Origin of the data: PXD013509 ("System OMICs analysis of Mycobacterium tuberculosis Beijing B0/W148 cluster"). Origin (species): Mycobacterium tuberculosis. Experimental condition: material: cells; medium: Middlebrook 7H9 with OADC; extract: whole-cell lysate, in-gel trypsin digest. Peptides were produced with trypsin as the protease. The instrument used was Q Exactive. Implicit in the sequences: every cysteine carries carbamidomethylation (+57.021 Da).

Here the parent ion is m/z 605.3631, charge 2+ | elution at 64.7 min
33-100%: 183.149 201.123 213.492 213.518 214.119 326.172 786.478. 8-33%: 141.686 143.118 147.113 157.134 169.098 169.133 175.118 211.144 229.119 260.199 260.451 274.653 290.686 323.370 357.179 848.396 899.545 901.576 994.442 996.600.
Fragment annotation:
147.11	y1
260.20	y2
786.48	y8
899.55	y9
996.60	y10
214.12	b2
326.17	int(PLD)
357.18	int(LDGA)
What it could be:
* VNPLDGALVALK: very likely, 90%
Modified residues: none
Elemental formula: C55H96N14O16
Mass error: -1.0 ppm
Cleavages seen: 5 of 11
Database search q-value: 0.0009
Organism: Mycobacterium tuberculosis
Precursor neutral mass: 1208.712 Da